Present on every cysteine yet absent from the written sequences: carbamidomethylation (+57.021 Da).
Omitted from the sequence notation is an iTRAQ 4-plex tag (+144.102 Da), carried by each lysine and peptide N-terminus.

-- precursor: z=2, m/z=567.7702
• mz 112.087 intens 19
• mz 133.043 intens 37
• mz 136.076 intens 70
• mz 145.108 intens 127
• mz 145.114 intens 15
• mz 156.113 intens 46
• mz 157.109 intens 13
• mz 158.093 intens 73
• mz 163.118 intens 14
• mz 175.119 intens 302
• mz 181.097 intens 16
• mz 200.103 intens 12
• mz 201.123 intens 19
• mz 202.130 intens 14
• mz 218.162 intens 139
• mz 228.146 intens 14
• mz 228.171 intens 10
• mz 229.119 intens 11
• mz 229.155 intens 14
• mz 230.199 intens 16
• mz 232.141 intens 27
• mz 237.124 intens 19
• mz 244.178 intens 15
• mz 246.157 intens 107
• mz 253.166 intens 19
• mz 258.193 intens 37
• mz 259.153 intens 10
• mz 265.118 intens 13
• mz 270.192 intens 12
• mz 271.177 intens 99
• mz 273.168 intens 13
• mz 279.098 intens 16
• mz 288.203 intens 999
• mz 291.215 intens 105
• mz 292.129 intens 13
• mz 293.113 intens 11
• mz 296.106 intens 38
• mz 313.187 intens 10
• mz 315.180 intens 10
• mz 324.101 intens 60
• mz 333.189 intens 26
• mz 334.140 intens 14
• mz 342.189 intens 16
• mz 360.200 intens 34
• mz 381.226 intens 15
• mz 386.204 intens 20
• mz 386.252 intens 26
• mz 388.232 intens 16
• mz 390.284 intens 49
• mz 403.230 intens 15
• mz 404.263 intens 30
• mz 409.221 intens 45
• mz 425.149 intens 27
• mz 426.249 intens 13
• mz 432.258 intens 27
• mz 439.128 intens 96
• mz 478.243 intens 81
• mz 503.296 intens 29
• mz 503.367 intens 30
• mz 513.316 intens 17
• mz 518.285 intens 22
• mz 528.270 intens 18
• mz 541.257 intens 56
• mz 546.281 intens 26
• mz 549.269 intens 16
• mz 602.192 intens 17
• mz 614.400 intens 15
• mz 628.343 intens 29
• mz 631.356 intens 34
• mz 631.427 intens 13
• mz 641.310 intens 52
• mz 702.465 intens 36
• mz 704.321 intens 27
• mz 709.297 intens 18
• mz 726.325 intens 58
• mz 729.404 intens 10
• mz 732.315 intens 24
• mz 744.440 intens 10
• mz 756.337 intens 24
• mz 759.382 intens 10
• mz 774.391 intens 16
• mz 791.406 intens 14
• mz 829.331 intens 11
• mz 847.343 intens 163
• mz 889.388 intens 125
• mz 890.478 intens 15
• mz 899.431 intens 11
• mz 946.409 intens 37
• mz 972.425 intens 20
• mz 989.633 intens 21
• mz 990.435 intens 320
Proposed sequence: TYCYDLR
Conf.: confident
Other possibilities: -
Modified residues: only the fixed ones; Error: -3.4 ppm; Bond coverage: 5 of 6; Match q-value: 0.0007
Labelled peaks: 112.09 -> Imm-R-NH3 | 133.04 -> Imm-C(cam) | 136.08 -> Imm-Y | 145.11 -> tag ion | 157.11 -> y_1-H2O | 158.09 -> y_1-NH3 | 175.12 -> y_1 | 201.12 -> int(DL-CO) | 218.16 -> a_1 | 229.12 -> int(DL) | 246.16 -> b_1 | 270.19 -> y_2-H2O | 271.18 -> y_2-NH3 | 279.10 -> int(YD) | 288.20 -> y_2 | 296.11 -> int(YC-CO) | 324.10 -> int(YC) | 381.23 -> a_2 | 386.20 -> y_3-NH3 | 403.23 -> y_3 | 409.22 -> b_2 | 439.13 -> int(CYD) | 541.26 -> a_3 | 549.27 -> y_4-NH3 | 602.19 -> int(YCYD) | 704.32 -> a_4 | 709.30 -> y_5-NH3 | 726.33 -> y_5 | 732.32 -> b_4 | 829.33 -> b_5-H2O | 847.34 -> b_5 | 889.39 -> y_6

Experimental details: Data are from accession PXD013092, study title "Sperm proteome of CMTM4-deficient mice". Organism: Mus musculus. Sample details: material: sperm; itraq mix: Cmtm4 knockout and wild type. Proteins were digested with trypsin. Note that the instrument was Q Exactive.